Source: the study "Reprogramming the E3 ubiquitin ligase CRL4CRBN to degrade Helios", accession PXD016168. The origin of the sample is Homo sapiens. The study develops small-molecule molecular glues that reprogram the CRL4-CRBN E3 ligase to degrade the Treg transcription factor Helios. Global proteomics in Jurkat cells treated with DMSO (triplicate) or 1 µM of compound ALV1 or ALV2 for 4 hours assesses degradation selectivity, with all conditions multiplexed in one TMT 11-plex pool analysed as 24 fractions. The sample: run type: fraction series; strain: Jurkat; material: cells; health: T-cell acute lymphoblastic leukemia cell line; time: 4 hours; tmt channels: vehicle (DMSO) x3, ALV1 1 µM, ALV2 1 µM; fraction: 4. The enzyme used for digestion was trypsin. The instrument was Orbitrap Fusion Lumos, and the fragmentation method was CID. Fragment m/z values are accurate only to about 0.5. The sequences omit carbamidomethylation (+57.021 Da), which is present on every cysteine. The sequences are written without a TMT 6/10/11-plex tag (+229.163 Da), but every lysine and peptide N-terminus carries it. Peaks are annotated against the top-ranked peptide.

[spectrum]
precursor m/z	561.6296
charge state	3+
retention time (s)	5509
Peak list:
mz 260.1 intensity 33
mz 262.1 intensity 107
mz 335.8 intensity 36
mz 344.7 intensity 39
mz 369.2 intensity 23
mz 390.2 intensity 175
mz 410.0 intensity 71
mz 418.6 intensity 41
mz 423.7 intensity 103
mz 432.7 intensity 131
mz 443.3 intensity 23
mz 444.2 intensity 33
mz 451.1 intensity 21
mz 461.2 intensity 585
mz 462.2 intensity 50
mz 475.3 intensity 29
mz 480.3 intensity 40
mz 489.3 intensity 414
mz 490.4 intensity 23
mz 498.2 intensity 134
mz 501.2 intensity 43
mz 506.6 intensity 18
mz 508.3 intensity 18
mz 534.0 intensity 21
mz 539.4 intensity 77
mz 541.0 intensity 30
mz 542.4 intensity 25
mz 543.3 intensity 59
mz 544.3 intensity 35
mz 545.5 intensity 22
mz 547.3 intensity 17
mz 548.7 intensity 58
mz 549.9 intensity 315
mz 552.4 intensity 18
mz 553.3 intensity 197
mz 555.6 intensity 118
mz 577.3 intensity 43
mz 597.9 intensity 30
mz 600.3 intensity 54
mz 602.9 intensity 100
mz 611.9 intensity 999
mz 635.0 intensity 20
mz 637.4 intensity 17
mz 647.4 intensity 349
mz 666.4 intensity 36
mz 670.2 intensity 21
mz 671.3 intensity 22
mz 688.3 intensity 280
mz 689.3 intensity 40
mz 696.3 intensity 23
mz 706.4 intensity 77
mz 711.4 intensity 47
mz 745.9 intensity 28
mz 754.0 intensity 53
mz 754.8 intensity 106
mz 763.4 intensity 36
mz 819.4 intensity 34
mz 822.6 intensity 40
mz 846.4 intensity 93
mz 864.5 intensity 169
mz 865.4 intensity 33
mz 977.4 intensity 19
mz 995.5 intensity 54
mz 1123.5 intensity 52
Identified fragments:
262.1,y2
390.2,y3
461.2,y4
688.3,y6
344.7,y6^2
819.4,y7
489.3,y9^2
577.3,b3
706.4,b4
763.4,b5
864.5,b6
432.7,b6^2
995.5,b7
498.2,b7^2
1123.5,b8
611.9,b9^2
647.4,b10^2
711.4,b11^2
754.8,b12^2
443.3,y4-H2O
444.2,y4-NH3
542.4,y5-H2O
543.3,y5-NH3
846.4,b6-H2O
423.7,b6-H2O^2
553.3,b8-H2O^2
602.9,b9-H2O^2
745.9,b12-H2O^2
555.6,parent-H2O^3
462.2,y4 iso1
689.3,y6 iso1
865.4,b6 iso1
Assignment: SFLEGTMQVAQSR
Confidence: 0.99
PTMs: only the fixed ones; Error: +0.5 ppm; Explained intensity: 78%; Bonds covered: 10 of 12; Protein: F-BAR and double SH3 domains protein 2 (FCHSD2, O94868); Protein positions: 89-101; Protein's organism: Homo sapiens; Precursor neutral mass: 1681.867 Da